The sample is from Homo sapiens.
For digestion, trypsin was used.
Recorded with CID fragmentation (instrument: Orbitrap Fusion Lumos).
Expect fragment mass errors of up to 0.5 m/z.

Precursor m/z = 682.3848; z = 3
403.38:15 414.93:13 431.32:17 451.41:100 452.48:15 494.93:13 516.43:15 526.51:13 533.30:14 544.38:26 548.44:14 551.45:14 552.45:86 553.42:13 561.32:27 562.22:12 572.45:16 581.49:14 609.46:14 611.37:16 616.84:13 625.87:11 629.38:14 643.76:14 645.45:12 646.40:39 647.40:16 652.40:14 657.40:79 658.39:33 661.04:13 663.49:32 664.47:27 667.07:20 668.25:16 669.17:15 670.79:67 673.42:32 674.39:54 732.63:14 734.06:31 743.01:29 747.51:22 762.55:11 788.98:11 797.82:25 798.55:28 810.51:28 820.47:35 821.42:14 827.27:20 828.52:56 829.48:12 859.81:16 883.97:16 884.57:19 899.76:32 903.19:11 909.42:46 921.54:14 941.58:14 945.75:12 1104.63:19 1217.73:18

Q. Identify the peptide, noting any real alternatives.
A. FLNWIPLGYIFETK[TMTpro] (confidence 0.99)

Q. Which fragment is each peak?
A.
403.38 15 unknown
414.93 13 y4 2+
431.32 17 unknown
451.41 100 y1
452.48 15 y1 iso1
494.93 13 unknown
516.43 15 unknown
526.51 13 unknown
533.30 14 a4
544.38 26 unknown
548.44 14 unknown
551.45 14 unknown
552.45 86 y2
553.42 13 y2 iso1
561.32 27 b4
562.22 12 b4 iso1
572.45 16 unknown
581.49 14 y7 2+
609.46 14 b10 2+
611.37 16 unknown
616.84 13 unknown
625.87 11 unknown
629.38 14 unknown
643.76 14 unknown
645.45 12 unknown
646.40 39 a5
647.40 16 unknown
652.40 14 unknown
657.40 79 b5-NH3
658.39 33 b5-NH3 iso1
661.04 13 unknown
663.49 32 unknown
664.47 27 unknown
667.07 20 unknown
668.25 16 unknown
669.17 15 unknown
670.79 67 unknown
673.42 32 unknown
674.39 54 b5
732.63 14 unknown
734.06 31 unknown
743.01 29 y10 2+
747.51 22 b12 2+
762.55 11 unknown
788.98 11 b13-H2O 2+
797.82 25 unknown
798.55 28 unknown
810.51 28 y4-H2O
820.47 35 unknown
821.42 14 unknown
827.27 20 unknown
828.52 56 y4
829.48 12 y4 iso1
859.81 16 unknown
883.97 16 unknown
884.57 19 b7
899.76 32 unknown
903.19 11 unknown
909.42 46 unknown
921.54 14 unknown
941.58 14 y5 or b8
945.75 12 unknown
1104.63 19 y6 or b9
1217.73 18 b10

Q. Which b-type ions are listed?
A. b4, b5, b7, b10 and b12.

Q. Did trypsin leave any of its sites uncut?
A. It has none.